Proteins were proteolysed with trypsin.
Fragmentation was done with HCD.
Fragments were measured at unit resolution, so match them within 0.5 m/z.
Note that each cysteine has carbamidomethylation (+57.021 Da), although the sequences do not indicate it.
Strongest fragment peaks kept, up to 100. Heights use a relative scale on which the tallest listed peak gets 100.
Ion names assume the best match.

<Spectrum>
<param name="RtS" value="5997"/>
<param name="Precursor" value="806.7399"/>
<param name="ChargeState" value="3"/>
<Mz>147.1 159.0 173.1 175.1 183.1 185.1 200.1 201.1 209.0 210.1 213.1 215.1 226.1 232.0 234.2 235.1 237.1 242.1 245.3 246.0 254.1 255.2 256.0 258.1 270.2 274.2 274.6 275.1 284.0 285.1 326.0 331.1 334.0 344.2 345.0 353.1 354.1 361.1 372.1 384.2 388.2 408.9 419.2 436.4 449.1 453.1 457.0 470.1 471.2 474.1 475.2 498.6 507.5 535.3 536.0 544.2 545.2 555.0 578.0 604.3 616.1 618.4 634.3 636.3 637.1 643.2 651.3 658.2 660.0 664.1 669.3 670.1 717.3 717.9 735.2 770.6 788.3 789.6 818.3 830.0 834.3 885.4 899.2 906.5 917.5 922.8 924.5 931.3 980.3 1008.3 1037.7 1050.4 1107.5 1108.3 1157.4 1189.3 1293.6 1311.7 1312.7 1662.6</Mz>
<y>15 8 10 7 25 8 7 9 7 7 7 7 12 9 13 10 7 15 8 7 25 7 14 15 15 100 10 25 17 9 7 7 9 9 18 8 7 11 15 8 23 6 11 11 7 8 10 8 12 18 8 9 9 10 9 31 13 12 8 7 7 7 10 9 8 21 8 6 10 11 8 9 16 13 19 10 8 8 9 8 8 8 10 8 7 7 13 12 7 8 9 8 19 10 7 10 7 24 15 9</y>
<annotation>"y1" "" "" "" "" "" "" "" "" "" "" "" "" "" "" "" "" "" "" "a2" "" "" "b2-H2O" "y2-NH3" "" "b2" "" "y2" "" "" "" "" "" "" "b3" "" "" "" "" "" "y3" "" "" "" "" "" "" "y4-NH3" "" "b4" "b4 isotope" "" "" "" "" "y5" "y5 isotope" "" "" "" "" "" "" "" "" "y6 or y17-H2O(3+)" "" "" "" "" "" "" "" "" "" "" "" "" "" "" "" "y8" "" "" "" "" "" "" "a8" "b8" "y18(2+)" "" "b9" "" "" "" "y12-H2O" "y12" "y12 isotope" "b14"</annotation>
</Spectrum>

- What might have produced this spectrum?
    (+42.01)-ACAEYSFHVPSLEELVGVLQK, confident, 99%